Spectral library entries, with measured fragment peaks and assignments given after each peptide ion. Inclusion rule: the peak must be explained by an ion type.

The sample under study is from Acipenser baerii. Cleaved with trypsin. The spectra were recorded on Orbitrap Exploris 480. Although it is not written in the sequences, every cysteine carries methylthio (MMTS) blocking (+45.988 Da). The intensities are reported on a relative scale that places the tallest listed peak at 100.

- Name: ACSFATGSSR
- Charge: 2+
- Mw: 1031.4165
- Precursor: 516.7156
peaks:
Mz 120.08 Int 48 imm. F,
Mz 175.12 Int 11 y1,
Mz 193.05 Int 42 a2,
Mz 207.11 Int 29 internal SF-CO,
Mz 221.04 Int 19 b2,
Mz 235.11 Int 23 internal SF,
Mz 280.64 Int 3 y6-H2O++,
Mz 290.06 Int 10 b3-H2O,
Mz 308.08 Int 9 b3,
Mz 349.18 Int 4 y3,
Mz 389.18 Int 4 y4-NH3,
Mz 397.69 Int 5 y8-H2O++,
Mz 406.20 Int 29 y4,
Mz 507.25 Int 71 y5,
Mz 560.28 Int 13 y6-H2O,
Mz 578.29 Int 100 y6,
Mz 725.36 Int 43 y7,
Mz 812.39 Int 76 y8
$$$$
Assignment confidence: confident, 99%